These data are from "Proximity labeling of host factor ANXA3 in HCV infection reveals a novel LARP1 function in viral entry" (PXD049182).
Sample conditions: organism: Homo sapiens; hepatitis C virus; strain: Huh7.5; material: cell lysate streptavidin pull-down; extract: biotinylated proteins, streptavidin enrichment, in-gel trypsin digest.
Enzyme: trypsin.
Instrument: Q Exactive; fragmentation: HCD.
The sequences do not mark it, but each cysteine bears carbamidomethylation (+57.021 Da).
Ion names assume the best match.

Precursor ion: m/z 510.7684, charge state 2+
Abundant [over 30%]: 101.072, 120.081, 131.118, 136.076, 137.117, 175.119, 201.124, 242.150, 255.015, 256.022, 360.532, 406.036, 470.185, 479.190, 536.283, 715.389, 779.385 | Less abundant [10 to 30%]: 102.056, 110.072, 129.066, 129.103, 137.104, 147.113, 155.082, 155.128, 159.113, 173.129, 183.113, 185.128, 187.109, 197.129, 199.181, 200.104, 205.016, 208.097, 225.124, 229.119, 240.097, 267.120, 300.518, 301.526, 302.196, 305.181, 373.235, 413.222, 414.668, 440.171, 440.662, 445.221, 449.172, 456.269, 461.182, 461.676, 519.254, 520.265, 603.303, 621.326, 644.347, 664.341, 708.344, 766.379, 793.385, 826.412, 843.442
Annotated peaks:
m/z 155.13: y1
m/z 302.20: y2
m/z 373.24: y3
m/z 520.27: y4
m/z 621.33: y5
m/z 708.34: y6
m/z 779.39: y7
m/z 242.15: b2
m/z 137.12: y1-H2O
m/z 456.27: y4-CH4SO
m/z 603.30: y5-H2O
m/z 644.35: y6-CH4SO
m/z 715.39: y7-CH4SO
m/z 843.44: y8-CH4SO
m/z 445.22: y8-H2O++
m/z 225.12: b2-NH3
m/z 101.07: immonium Q
m/z 120.08: immonium F
ID: IQASTM[Oxidation]AFK[Label:13C(6)15N(2)] (near certain)
Modifications: oxidation on M6 and a heavy SILAC label on K9 | Calculated monoisotopic mass: 1019.5201 Da | Mass error: +2.1 ppm | Share of listed intensity explained: 29% | Cleavages seen: 7 of 8 | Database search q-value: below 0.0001 | Protein match: Transgelin-2 (TAGLN2, P37802) | Observed mass: 1019.522 Da | Order not shown by the fragments: I1-Q2